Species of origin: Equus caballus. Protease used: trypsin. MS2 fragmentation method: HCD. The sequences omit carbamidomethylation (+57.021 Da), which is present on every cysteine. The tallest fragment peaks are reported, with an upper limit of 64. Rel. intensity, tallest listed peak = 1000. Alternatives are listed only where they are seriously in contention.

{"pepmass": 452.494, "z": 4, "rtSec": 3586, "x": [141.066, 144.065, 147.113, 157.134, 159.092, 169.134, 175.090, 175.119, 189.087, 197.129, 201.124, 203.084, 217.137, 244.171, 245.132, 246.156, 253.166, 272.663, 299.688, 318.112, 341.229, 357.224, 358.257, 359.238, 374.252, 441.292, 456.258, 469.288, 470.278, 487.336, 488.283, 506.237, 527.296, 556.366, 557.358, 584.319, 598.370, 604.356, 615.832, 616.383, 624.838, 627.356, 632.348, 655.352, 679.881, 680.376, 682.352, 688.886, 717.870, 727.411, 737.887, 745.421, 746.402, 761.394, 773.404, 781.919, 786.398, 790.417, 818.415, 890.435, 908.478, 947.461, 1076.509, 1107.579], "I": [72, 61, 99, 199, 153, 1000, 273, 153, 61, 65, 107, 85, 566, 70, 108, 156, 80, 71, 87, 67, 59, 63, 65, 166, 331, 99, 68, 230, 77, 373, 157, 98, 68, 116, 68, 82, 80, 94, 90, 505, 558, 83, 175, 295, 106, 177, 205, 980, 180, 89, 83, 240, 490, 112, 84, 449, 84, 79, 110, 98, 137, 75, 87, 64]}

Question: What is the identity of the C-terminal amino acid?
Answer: Lysine, symbol K.

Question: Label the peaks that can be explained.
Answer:
y1	147.113
y3	374.252
y4	487.336
y4^2+	244.171
y5	616.383
y6	745.421
y7	908.478
y9	1107.579
y10^2+	632.348
y11^2+	688.886
y12^2+	746.402
y13^2+	781.919
b2	245.132
y3-17	357.224
y5-18	598.370
y5-18^2+	299.688
y6-18	727.411
y11-18^2+	679.881
y11-17^2+	680.376
y12-17^2+	737.887
y13-17^2+	773.404
a2	217.137
int MA-28	175.090
int MA	203.084
int MAD	318.112
int IRA	341.229
int ADIR	456.258
int IRAQ	469.288

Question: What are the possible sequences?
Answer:
1. IMADIRAQYEELARK | 99%

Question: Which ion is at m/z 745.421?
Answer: m/z 745.421: y6, the last 6 residues (EELARK), charge 1+.

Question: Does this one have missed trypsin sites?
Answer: Count: 2. Location: after R6 and R14.

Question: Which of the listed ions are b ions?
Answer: b2.

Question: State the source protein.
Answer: Keratin 18 (KRT18, A0A9L0QY80), residues 256 to 270; it is shared, with other genes numbering 1.